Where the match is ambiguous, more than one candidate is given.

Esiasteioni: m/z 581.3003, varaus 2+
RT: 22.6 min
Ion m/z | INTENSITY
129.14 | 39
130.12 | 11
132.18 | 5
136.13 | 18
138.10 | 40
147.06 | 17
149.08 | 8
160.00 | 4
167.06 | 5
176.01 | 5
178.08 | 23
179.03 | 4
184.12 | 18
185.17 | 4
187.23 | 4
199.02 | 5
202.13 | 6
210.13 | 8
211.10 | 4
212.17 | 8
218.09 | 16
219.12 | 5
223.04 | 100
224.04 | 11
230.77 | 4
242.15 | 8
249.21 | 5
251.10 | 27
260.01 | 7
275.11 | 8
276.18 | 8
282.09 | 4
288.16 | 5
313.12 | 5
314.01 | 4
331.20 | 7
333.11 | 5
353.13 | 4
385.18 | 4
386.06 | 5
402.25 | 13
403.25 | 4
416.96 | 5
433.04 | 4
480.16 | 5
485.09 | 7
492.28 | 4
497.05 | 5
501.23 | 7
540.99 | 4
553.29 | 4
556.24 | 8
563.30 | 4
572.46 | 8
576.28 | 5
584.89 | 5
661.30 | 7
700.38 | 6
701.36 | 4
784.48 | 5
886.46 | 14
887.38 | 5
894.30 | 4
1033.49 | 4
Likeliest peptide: [+57.0215]-AM[+15.9949]GEQAVALAK
Certainty: moderate, 80%
Other candidates: AM[+15.9949]GE[+57.0215]QAVALAK, very weak, 10%
Positional isomers that this scan does not fully resolve.
Protein match: Propionyl-CoA carboxylase alpha chain, mitochondrial (Pcca, A0A8I6A8G9)
Protein's organism: Rattus norvegicus
Neutral mass: 1160.586 Da
Assigned peaks for the first candidate:
ion	m/z
y1+	147.06
y2+	218.09
y3+	331.20
y4+	402.25
y5+	501.23
y5++	251.10
y7+	700.38
y9+	886.46
y10+	1033.49
b3+	333.11
b6+	661.30
y3-H2O+	313.12
y4-NH3+	385.18
b1+ or y1-H2O+	129.14
y4+ iso1	403.25
y9+ iso1	887.38

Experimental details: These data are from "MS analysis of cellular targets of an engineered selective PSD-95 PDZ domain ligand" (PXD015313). Taxonomy: Rattus norvegicus. Proteins were subjected to digestion with trypsin. Instrument = Orbitrap Fusion Lumos; fragmentation = HCD. Fragment m/z values are accurate only to about 0.5.